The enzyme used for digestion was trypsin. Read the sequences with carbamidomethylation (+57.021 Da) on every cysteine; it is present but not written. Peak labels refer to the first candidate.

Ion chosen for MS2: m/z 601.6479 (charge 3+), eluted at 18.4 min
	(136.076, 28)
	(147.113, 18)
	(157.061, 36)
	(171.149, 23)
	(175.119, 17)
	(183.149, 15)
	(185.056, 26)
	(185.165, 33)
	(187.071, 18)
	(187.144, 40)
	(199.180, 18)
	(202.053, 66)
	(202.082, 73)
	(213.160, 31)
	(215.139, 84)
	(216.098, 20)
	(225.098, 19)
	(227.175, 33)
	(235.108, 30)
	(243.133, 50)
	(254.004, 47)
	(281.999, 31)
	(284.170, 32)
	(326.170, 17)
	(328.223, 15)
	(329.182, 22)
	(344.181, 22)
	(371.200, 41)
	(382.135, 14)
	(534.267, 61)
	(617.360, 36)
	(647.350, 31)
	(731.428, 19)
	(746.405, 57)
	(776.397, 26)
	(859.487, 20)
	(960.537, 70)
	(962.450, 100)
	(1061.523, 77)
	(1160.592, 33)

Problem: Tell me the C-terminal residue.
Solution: Lysine, K.

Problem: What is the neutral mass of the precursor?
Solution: 1801.922 Da. Working: subtract the proton mass 1.00728 from the m/z, then multiply by 3.

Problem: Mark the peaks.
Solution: 147.113 y(1) +K | 284.170 y(2) +H | 371.200 y(3) +S | 534.267 y(4) +Y | 647.350 y(5) +I | 776.397 y(6) +E | 962.450 y(8) +GE | 1061.523 y(9) +V | 1160.592 y(10) +V | 202.082 b(2) +SN | 185.056 b(2)-NH3 | 328.223 internal TLL | 329.182 internal NTL | 136.076 imm(Y)

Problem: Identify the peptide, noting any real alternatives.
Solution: SNNTLLVVGEEIYSHK
Assignment confidence: firm